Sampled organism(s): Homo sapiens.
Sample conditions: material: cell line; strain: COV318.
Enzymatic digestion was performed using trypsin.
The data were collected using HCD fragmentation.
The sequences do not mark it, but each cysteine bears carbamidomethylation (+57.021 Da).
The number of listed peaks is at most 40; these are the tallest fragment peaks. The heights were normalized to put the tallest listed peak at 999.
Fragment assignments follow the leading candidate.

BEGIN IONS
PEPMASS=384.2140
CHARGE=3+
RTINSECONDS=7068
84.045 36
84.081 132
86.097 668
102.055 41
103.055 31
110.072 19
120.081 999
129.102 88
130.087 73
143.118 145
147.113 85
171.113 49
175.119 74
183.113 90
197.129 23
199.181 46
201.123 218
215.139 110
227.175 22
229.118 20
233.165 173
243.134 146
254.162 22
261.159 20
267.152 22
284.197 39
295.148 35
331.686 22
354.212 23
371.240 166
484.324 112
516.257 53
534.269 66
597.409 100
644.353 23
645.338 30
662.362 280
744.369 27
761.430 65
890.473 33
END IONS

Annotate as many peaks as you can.
immonium E-H2O 84.045, immonium K-NH3 84.081, immonium L/I 86.097, immonium E 102.055, immonium F 120.081, y1-H2O 129.102, y1-NH3 130.087, y1 147.113, internal-VP 197.129, internal-EV-CO 201.123, internal-LE-CO 215.139, internal-EV 229.118, a2 233.165, internal-LE 243.134, internal-PR 254.162, b2 261.159, y5^2 331.686, internal-PRFD 516.257, y5-H2O 644.353, y5-NH3 645.338, y5 662.362, y6 761.430, y7 890.473

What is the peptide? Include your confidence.
FLEVPRFDK
Certainty: 99%

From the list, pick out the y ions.
y1, y5, y6 and y7.